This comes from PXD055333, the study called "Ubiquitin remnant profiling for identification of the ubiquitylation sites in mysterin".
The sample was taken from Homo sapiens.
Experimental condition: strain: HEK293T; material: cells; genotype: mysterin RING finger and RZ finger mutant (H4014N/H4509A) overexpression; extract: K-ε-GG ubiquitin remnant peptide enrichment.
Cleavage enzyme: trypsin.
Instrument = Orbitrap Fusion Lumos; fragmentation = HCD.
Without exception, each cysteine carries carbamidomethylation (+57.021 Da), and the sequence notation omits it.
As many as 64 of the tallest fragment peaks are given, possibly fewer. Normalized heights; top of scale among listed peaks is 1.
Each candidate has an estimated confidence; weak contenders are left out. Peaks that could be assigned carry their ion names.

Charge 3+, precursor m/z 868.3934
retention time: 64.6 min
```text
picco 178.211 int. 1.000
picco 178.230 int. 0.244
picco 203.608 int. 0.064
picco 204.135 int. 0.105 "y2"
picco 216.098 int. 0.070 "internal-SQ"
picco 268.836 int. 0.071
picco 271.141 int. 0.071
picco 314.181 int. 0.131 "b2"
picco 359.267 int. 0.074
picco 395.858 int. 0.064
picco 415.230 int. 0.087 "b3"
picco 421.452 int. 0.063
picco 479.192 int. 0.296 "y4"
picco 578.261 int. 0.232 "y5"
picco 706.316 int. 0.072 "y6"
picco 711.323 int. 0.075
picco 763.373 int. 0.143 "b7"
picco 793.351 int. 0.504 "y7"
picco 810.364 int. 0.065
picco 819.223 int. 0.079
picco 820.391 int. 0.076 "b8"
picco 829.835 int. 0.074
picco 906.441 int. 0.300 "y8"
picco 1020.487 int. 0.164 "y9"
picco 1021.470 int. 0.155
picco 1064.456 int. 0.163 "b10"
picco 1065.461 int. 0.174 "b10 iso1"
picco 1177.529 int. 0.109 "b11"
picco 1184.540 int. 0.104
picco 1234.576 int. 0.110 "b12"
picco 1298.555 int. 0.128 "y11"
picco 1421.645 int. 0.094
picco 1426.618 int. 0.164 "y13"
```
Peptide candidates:
#1 AK[GG]TGGAYGEDLGADYNLSQVCDGK (prob. 0.99)
PTMs: a diglycine remnant of ubiquitin on K2; Formula: C108H167N31O42S; Calculated monoisotopic mass: 2602.1606 Da; Error: -0.8 ppm; Share of listed intensity explained: 57%; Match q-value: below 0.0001; Organism: Homo sapiens; Observed mass: 2602.158 Da; Order not shown by the fragments: A1-K2, G4-Y7, E9-D10, D14-Y15, C21-D22, G23-K24